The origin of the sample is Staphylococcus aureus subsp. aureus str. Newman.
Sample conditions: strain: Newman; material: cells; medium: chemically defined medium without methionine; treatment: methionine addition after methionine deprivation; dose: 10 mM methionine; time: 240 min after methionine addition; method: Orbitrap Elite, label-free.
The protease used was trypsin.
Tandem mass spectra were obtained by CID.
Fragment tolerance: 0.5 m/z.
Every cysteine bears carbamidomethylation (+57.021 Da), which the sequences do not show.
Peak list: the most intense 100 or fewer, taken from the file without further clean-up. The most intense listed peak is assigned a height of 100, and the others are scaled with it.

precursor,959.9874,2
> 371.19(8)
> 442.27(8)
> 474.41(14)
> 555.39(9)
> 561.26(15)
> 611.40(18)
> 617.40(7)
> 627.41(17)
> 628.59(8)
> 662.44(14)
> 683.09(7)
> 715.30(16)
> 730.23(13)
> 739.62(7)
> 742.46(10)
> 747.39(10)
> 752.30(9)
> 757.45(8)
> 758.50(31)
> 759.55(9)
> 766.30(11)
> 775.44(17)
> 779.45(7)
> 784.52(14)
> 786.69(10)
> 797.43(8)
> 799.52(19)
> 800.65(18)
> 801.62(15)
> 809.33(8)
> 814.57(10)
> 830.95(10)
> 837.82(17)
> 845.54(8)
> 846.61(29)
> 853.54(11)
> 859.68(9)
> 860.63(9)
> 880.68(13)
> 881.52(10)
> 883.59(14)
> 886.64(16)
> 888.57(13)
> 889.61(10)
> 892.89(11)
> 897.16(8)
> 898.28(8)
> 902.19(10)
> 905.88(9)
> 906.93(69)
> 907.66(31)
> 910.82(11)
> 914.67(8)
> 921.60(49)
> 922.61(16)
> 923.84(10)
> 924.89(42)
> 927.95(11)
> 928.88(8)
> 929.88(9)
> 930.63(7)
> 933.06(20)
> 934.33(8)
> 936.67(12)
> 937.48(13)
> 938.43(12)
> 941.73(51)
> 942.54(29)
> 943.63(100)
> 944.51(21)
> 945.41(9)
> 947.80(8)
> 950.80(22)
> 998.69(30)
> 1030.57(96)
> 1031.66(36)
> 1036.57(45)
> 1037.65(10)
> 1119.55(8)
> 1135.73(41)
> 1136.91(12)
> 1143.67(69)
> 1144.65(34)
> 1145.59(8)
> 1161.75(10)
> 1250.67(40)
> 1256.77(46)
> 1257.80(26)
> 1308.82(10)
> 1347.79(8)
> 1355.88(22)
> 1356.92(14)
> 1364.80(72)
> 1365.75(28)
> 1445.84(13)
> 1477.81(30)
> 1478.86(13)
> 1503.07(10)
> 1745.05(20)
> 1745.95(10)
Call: VKDVINDVDYFHALDR 0.99
Theoretical neutral mass: 1917.9585 Da
Error: +0.9 ppm
Share of listed intensity explained: 37%
Bonds covered: 12 of 15
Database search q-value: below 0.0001
Species: Staphylococcus aureus
Measured neutral mass: 1917.960 Da
Explained peaks: 1364.80 is y11, 1143.67 is b10-H2O, 921.60 is y7, 1036.57 is y8, 1135.73 is y9, 1250.67 is y10, 1144.65 is b10-H2O isotope, 758.50 is y6, 1477.81 is y12, 998.69 is b9, 846.61 is y14^2, 1365.75 is y11 isotope, 1745.05 is b15, 611.40 is y5, 922.61 is y7 isotope, 883.59 is b8, 474.41 is y4, 784.52 is b7, 1445.84 is b12, 1478.86 is y12 isotope, 1136.91 is y9 isotope, 910.82 is y15^2, 1745.95 is b15 isotope, 1037.65 is y8 isotope, 1308.82 is b11, 1161.75 is b10, 759.55 is y6 isotope, 555.39 is b5, 739.62 is y12^2, 683.09 is y11^2